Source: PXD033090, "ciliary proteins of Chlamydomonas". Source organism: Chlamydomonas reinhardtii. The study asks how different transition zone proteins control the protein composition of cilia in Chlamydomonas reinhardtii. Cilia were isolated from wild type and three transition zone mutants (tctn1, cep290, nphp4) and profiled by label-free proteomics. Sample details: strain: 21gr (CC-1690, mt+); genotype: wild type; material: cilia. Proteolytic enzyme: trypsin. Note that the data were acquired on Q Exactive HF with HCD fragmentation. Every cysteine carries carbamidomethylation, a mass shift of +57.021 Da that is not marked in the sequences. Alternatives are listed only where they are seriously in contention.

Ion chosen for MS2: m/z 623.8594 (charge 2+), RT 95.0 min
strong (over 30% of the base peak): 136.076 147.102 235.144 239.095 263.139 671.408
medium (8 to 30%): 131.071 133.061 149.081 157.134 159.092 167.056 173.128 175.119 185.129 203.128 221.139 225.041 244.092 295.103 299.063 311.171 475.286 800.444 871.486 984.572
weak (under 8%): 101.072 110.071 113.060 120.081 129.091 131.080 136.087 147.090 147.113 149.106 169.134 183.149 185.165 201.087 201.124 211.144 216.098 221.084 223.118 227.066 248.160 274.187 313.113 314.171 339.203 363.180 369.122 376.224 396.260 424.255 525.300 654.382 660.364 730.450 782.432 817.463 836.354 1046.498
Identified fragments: 147.113 [y1] | 248.160 [y2] | 475.286 [y4] | 671.408 [y6] | 800.444 [y7] | 871.486 [y8] | 984.572 [y9] | 263.139 [b2] | 376.224 [b3] | 654.382 [y6-NH3] | 782.432 [y7-H2O] | 235.144 [a2] | 157.134 [LA-CO internal] | 185.129 [LA internal] | 201.087 [AE internal] | 311.171 [PVN internal] | 314.171 [LAE internal] | 424.255 [PVNL internal] | 525.300 [PVNLT internal] | 136.076 [imm(Y)]
Sequence: YVLAEPVNLTK
Match confidence: 0.99
Precursor error: +5.9 ppm; Explained intensity: 51%; Organism: Chlamydomonas reinhardtii; Measured neutral mass: 1245.704 Da; Order not shown by the fragments: Y1-V2, P6-V7, N8-L9